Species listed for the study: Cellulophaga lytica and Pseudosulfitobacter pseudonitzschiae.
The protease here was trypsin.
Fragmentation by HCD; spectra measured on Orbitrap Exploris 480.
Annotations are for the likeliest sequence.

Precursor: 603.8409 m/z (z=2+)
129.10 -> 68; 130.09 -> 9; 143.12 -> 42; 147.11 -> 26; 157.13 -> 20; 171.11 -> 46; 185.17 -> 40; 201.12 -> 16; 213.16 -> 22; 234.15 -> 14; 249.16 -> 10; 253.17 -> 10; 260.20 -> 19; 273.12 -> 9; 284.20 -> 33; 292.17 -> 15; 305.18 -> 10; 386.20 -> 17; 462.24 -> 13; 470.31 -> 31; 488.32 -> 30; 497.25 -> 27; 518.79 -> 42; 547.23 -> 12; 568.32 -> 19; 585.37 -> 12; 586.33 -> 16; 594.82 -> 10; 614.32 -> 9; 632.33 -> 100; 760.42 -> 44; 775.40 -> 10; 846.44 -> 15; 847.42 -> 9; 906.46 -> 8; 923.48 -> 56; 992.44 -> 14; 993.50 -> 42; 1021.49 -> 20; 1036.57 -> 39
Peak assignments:
129.10 → y1-H2O
130.09 → y1-NH3
143.12 → a2
147.11 → y1
171.11 → b2
185.17 → VL-CO internal
213.16 → VL internal
234.15 → y2
284.20 → b3
292.17 → YK internal
305.18 → y3
462.24 → y8^2
518.79 → y9^2
568.32 → y10^2
614.32 → y6-H2O
632.33 → y6
760.42 → y7
906.46 → y8-NH3
923.48 → y8
1036.57 → y9
Candidate sequences:
1. AVLYKPTEASK (confident, 99%)
Modified residues: none; Monoisotopic mass: 1205.6656 Da; Share of listed intensity explained: 65%; Bonds covered: 8 of 10; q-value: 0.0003; Protein match: Lipoprotein (Celly_1372, F0RHT5); Species: Cellulophaga lytica; Observed mass: 1205.667 Da; Specificity: one end was not made by the enzyme; Stretches of unproven order: P6-E8